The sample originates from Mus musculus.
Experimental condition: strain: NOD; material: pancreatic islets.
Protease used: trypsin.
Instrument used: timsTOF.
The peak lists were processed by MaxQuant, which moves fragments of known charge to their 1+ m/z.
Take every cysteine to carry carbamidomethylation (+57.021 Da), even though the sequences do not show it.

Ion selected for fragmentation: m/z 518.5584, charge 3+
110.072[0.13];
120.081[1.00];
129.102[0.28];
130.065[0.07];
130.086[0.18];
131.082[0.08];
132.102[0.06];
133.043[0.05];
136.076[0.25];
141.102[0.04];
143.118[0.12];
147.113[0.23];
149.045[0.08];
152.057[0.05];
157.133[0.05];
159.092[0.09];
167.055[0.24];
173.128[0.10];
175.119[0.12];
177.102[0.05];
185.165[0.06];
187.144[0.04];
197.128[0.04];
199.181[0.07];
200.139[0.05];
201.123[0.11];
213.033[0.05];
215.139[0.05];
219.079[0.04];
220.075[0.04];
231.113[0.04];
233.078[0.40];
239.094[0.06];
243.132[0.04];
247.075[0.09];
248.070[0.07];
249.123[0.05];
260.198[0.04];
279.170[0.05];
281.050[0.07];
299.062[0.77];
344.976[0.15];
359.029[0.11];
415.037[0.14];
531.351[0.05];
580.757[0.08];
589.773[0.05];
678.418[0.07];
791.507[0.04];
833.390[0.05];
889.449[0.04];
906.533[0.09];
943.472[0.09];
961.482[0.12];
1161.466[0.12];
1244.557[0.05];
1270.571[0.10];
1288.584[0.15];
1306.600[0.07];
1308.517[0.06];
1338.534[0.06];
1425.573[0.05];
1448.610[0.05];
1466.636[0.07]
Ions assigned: y1 (147.113), y11 (1306.600), y12 (1466.636), b2 (248.070), y1-H2O (129.102), y1-NH3 (130.086), y2-H2O (200.139), y2-NH3 (201.123), y11-H2O (1288.584), y12-H2O (1448.610), a2 (220.075), imm(F) (120.081), imm(C(cam)) (133.043)
Candidate peptides:
- SCETDALINFFAK with a calcium ion in place of two protons (+37.947 Da); the site is not settled | 35%